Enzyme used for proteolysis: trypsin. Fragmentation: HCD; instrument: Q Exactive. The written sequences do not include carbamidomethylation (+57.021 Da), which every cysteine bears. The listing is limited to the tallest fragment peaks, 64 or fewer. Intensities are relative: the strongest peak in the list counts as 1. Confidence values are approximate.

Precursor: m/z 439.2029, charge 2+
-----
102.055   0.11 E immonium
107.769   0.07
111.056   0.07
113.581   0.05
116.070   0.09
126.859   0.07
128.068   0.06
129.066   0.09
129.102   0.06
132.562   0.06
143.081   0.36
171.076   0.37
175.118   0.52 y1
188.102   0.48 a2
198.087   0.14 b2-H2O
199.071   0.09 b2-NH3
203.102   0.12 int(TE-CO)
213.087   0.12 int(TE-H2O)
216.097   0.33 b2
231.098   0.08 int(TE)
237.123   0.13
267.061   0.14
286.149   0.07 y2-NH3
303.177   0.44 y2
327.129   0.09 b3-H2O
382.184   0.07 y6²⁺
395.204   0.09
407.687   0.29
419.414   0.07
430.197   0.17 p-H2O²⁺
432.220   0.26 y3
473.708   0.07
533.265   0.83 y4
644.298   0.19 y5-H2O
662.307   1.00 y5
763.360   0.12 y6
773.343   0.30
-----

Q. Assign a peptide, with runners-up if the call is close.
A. NTETEQR
Estimated probability: 99%